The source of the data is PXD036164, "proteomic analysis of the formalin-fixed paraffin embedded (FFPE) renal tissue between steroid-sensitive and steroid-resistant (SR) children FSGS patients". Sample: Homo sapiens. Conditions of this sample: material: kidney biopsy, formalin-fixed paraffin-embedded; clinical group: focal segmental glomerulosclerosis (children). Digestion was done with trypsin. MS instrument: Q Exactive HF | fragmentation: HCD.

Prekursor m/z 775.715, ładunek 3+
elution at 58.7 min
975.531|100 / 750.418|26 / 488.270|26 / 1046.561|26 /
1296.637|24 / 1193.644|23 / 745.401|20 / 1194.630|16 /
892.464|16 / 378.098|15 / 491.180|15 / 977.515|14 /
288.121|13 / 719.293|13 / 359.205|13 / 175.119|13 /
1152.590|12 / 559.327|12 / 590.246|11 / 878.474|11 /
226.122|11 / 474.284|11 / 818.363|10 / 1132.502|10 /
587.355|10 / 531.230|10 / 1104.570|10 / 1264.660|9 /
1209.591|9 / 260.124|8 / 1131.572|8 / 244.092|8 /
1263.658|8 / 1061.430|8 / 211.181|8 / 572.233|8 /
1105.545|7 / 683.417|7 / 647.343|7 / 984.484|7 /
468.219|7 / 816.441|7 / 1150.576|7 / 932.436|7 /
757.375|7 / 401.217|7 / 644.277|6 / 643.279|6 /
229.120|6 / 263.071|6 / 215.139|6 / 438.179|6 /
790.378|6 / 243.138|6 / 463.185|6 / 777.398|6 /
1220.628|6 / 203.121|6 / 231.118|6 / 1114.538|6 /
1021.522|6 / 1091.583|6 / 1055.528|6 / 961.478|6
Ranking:
#1 DM[Oxidation]DLVEVNEAFAPQYLAVER: 0.99
Modified residues: oxidation on M2; Chemical formula: C102H157N25O35S; Calculated mass: 2324.0995 Da; Explained intensity: 50%; Protein: 3-ketoacyl-CoA thiolase, mitochondrial (ACAA2, P42765); Position in protein: 313-332; Species: Homo sapiens; Measured neutral mass: 2324.123 Da
Explained peaks:
975.531|100 "y8" / 750.418|26 "y6" / 488.270|26 "y8 2+" / 1046.561|26 "y9" /
1296.637|24 "none" / 1193.644|23 "y10" / 745.401|20 "none" / 1194.630|16 "none" /
892.464|16 "none" / 378.098|15 "b3" / 491.180|15 "b4" / 977.515|14 "none" /
288.121|13 "none" / 719.293|13 "b6" / 359.205|13 "none" / 175.119|13 "y1" /
1152.590|12 "none" / 559.327|12 "none" / 590.246|11 "b5" / 878.474|11 "y7" /
226.122|11 "none" / 474.284|11 "none" / 818.363|10 "b7" / 1132.502|10 "b10" /
587.355|10 "y5" / 531.230|10 "none" / 1104.570|10 "none" / 1264.660|9 "y11" /
1209.591|9 "none" / 260.124|8 "none" / 1131.572|8 "none" / 244.092|8 "int. NE" /
1263.658|8 "none" / 1061.430|8 "b9" / 211.181|8 "none" / 572.233|8 "b5-H2O" /
1105.545|7 "y19 2+" / 683.417|7 "none" / 647.343|7 "none" / 984.484|7 "none" /
468.219|7 "none" / 816.441|7 "none" / 1150.576|7 "none" / 932.436|7 "none" /
757.375|7 "none" / 401.217|7 "none" / 644.277|6 "none" / 643.279|6 "none" /
229.120|6 "y4-NH3 2+" / 263.071|6 "b2" / 215.139|6 "none" / 438.179|6 "none" /
790.378|6 "none" / 243.138|6 "none" / 463.185|6 "a4" / 777.398|6 "none" /
1220.628|6 "none" / 203.121|6 "none" / 231.118|6 "none" / 1114.538|6 "none" /
1021.522|6 "none" / 1091.583|6 "none" / 1055.528|6 "none" / 961.478|6 "none"